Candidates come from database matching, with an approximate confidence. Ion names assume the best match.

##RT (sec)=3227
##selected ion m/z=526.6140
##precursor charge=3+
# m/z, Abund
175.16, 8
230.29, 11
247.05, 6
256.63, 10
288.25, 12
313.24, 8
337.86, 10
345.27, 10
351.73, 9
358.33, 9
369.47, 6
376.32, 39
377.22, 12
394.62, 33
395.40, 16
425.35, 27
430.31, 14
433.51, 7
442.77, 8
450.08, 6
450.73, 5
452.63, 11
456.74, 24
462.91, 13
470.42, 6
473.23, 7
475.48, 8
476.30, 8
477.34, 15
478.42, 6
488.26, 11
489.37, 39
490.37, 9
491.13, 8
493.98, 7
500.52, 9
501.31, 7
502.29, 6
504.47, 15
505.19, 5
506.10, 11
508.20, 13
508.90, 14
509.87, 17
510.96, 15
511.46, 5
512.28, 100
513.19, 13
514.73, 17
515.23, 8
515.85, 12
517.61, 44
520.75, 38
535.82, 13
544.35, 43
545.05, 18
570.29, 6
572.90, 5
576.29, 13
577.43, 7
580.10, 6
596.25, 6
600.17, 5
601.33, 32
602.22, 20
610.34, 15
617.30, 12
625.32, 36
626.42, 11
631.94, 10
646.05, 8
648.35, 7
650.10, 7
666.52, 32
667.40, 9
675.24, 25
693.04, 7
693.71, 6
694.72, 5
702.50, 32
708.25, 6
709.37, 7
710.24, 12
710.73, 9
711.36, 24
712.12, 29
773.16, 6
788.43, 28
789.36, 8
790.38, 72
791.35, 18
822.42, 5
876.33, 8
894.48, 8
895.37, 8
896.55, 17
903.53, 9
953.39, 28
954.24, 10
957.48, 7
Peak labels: 175.16 -> y1; 288.25 -> y2; 425.35 -> y3; 512.28 -> y4; 256.63 -> y4(2+); 625.32 -> y5; 313.24 -> y5(2+); 788.43 -> y6; 394.62 -> y6(2+); 903.53 -> y7; 517.61 -> y8(2+); 430.31 -> b2; 544.35 -> b3; 790.38 -> b5; 953.39 -> b6; 477.34 -> b6(2+); 646.05 -> b9(2+); 702.50 -> b10(2+); 520.75 -> precursor-H2O(3+); 513.19 -> y4 M+1; 626.42 -> y5 M+1; 789.36 -> y6 M+1; 791.35 -> b5 M+1; 954.24 -> b6 M+1
Sequence: (+229.16)-TVNMDYLSHIR - near certain
Precursor error: -2.1 ppm | Backbone bonds with an ion: 9 of 10 | Measured neutral mass: 1576.820 Da | Order taken from the database: T1-V2

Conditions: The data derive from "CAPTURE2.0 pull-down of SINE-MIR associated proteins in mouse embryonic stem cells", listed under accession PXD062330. The sample under study is from Mus musculus. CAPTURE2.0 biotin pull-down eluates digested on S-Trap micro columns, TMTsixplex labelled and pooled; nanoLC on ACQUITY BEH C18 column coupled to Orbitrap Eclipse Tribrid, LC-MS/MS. Sample details: strain: embryonic stem cells; material: cells; extract: CAPTURE2.0 biotin pull-down (biotinylated dCas9 with MIR-targeting sgRNAs). Proteins were subjected to digestion with trypsin. Instrument: Orbitrap Eclipse; fragmentation: CID. The fragment scans are low resolution (about ±0.5 m/z).